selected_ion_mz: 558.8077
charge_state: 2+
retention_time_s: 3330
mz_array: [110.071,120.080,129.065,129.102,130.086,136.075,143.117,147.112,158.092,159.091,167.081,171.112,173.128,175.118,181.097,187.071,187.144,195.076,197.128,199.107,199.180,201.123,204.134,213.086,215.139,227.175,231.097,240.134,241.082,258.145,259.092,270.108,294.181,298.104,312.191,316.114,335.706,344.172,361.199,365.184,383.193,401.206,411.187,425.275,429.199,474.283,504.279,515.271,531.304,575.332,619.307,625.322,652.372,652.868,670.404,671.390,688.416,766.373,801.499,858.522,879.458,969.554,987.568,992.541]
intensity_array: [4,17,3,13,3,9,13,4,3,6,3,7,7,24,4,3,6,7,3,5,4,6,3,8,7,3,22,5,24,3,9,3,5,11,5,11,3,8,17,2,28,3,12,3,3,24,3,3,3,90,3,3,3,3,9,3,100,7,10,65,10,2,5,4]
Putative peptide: EEGLLTLWR
Match confidence: 0.99
Chemical formula: C51H81N13O15
Calculated mass: 1115.5975 Da
Precursor mass error: +3.0 ppm
Explained intensity: 73%
Cleavages seen: 8 of 8
Matched peaks: 143.117 = int. GL-CO, 158.092 = y1-NH3, 159.091 = Imm-W, 171.112 = int. GL, 175.118 = y1, 187.071 = int. EG, 187.144 = int. LT-CO, 197.128 = int. LT-H2O, 199.180 = int. LL-CO, 215.139 = int. LT, 227.175 = int. LL, 231.097 = a2, 241.082 = b2-H2O, 259.092 = b2, 298.104 = b3-H2O, 316.114 = b3, 335.706 = y5-H2O²⁺, 344.172 = y2-NH3, 361.199 = y2, 401.206 = a4, 411.187 = b4-H2O, 429.199 = b4, 474.283 = y3, 575.332 = y4, 625.322 = b6-H2O, 670.404 = y5-H2O, 671.390 = y5-NH3, 688.416 = y5, 801.499 = y6, 858.522 = y7, 969.554 = y8-H2O, 987.568 = y8

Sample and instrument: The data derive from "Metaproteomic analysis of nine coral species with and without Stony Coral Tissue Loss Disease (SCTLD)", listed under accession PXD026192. Coral skeleton with tissue was lysed in 5% SDS by brushing and tip sonication, then reduced (DTT), alkylated (CAA) and trypsin-digested on micro S-traps; label-free bottom-up LC-MS/MS on an Orbitrap Fusion Lumos. Conditions of this sample: organism: Pseudodiploria strigosa; material: coral nubbin (tissue with skeleton). Peptides were generated by digestion with trypsin. Acquired on Orbitrap Fusion Lumos.